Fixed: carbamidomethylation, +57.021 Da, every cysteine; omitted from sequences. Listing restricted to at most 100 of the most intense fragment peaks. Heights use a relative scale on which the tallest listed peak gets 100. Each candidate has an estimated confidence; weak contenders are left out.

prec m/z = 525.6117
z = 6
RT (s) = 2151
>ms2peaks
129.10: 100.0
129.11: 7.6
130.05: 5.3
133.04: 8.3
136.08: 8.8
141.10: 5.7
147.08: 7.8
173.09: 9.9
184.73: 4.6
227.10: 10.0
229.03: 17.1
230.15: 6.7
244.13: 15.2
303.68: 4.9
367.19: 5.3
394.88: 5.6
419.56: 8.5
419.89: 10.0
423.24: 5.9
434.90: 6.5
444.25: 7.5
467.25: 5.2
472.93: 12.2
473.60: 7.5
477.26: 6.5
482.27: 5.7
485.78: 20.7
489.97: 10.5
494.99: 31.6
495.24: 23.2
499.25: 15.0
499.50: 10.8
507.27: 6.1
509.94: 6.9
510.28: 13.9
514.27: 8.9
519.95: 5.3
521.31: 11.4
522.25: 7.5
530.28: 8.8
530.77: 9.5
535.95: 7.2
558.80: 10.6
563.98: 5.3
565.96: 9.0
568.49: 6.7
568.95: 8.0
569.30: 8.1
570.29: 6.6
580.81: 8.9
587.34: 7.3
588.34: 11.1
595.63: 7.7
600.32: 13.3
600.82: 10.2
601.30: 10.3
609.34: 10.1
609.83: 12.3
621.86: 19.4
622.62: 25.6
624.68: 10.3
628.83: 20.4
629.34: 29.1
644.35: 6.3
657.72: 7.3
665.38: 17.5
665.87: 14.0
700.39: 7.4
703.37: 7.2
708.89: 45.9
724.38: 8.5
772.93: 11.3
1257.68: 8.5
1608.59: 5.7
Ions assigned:
129.11 imm R
133.04 imm C(cam)
444.25 b12 3+
472.93 y13 3+
477.26 y8-NH3 2+
482.27 b13 3+
485.78 y8 2+
514.27 b9-H2O 2+
558.80 b10 2+
568.95 y15 3+
600.32 b11-H2O 2+
600.82 b11-NH3 2+
609.34 b11 2+
621.86 y11 2+
665.38 y12 2+
665.87 b12 2+
708.89 y13 2+
772.93 y14 2+
Putative peptide: KSSLREKDTATLNCQSSGSKPAARLTWR
Estimated probability: 90%
Competing matches: none close
Chemical formula: C131H222N44O44S
Monoisotopic mass: 3147.6207 Da
Cleavages seen: 9 of 27
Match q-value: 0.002
Neutral mass: 3147.627 Da
Order taken from the database: K1-A10, G18-K20, P21-R28

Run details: The material is from Homo sapiens. 1% sarkosyl extraction of frontal cortex, 100,000g pellet, trypsin or Lys-N digestion, stable isotope labelled standards, label-free LC-MS/MS on Orbitrap. Sample details: material: frontal cortex; clinical group: Alzheimer's disease. The protein sample was treated with Lys-N for digestion. Spectra were recorded on Orbitrap Eclipse using HCD fragmentation.